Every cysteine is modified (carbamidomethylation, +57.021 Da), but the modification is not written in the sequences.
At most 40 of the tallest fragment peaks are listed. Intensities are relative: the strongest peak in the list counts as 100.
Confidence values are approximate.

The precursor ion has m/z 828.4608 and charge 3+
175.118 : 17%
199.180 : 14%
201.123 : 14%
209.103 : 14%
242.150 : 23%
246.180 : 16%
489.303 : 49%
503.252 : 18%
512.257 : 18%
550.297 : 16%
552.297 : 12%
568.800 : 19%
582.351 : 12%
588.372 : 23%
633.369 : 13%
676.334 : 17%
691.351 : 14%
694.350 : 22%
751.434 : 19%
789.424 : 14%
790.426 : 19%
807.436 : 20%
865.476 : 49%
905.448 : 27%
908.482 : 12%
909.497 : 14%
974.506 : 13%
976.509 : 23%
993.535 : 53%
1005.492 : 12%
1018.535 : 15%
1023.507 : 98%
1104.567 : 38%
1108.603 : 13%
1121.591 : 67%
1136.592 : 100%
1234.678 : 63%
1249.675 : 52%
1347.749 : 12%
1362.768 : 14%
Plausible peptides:
- AHIDLGSLTDLIIQQNYVGSVVK: good
Chemical formula: C111H183N29O35 | Monoisotopic mass: 2482.3431 Da | Precursor error: +7.0 ppm | Cleavages seen: 15 of 22 | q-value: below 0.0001 | Species: Nasonia vitripennis | Order not shown by the fragments: A1-H2, I3-L5, G6-S7, G19-V21, V22-K23
Peak identities:
201.123  int(SL)
209.103  b_2
242.150  int(IQ)
246.180  y_2
489.303  y_5
503.252  b_10-18^2+
512.257  b_10^2+
550.297  b_5
552.297  y_10-18^2+
568.800  b_11^2+
588.372  y_6
676.334  b_7-18
694.350  b_7
751.434  y_7
789.424  b_8-18
807.436  b_8
865.476  y_8
908.482  b_9
976.509  y_9-17
993.535  y_9
1005.492  b_10-18
1023.507  b_10
1104.567  y_10-17
1108.603  a_11
1121.591  y_10
1136.592  b_11
1234.678  y_11
1249.675  b_12
1347.749  y_12
1362.768  b_13

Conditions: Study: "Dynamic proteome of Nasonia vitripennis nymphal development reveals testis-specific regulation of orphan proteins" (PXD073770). Sample source (organism): Nasonia vitripennis. Cleavage enzyme: trypsin. Measured on Q Exactive HF.